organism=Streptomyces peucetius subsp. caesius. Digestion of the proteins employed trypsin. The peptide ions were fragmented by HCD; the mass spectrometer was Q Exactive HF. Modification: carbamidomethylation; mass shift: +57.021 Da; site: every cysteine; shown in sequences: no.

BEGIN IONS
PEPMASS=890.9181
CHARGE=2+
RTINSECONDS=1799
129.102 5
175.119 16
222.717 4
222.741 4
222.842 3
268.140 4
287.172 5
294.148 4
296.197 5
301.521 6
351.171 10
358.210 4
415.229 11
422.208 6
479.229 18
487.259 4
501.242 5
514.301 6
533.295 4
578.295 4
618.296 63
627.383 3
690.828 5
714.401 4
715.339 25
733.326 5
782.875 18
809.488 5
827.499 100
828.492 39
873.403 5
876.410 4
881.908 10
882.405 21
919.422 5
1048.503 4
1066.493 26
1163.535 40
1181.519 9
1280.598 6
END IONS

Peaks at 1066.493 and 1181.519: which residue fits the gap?
The gap amounts to 115.026; the matching residue is aspartate (D) at residue mass 115.027.

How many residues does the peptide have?
Length: 17 residues.

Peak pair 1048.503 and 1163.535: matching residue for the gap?
The separation is 115.032, consistent with aspartate (D) at residue mass 115.027.

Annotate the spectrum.
y1: 175.119
b5: 501.242
y6: 618.296
b7: 715.339
y7: 733.326
y15++: 782.875
parent-H2O++: 881.908
parent-NH3++: 882.405
y9: 919.422
b10: 1048.503
y10: 1066.493
b11: 1163.535
y11: 1181.519
y12: 1280.598

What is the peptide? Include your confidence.
SEGARVDFSVDGNNSAR
ID confidence: 99%
Alternatives: -

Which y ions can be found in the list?
y1, y6, y7, y9, y10, y11, y12 and y15.

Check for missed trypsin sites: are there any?
1 altogether: after R5.